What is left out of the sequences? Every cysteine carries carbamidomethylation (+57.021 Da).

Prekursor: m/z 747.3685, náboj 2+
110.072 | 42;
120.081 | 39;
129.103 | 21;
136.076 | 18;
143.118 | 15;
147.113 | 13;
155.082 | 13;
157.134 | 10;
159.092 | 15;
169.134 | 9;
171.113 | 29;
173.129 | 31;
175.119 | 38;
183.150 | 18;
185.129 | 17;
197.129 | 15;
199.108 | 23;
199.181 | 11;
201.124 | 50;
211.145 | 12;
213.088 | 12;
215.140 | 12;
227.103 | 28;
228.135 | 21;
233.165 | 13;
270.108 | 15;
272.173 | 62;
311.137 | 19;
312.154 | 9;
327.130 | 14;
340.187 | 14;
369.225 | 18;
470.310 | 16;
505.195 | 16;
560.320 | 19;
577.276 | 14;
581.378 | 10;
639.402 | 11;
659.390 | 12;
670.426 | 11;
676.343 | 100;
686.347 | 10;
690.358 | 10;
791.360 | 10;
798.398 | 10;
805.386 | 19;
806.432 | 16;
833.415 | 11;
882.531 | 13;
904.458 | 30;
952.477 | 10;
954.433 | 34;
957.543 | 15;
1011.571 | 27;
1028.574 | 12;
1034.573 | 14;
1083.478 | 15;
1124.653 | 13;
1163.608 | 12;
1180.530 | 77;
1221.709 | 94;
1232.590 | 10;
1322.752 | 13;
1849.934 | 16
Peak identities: [(676.34, "y(6)"), (1180.53, "y(10)"), (201.12, "b(2)"), (120.08, "imm(F)"), (175.12, "y(1)"), (954.43, "y(8)"), (173.13, "a(2)"), (136.08, "imm(Y)"), (505.20, "internal PEYD"), (1083.48, "y(9)"), (340.19, "internal LPE")]
Putative IDs:
1) SLLPEYDPEAFGR: 0.99
Modified residues: none
Elemental formula: C68H100N16O22
Theoretical neutral mass: 1492.7198 Da
From protein: DUF1003 domain-containing protein (SRIMR7_13765, A0ABY3YYU7)
Residues: 42-54
Organism: Streptomyces rimosus
Residues whose order the peaks leave open: S1-L2, Y6-D7, P8-G12

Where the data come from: Source species: Streptomyces rimosus subsp. rimosus. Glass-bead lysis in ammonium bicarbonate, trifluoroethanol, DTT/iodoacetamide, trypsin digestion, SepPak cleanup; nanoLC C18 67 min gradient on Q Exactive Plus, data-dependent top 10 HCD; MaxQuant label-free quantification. Sample details: material: cells. Digestion of the proteins employed trypsin. Processing: isotope clusters collapsed and converted to charge 1; other peaks left as measured.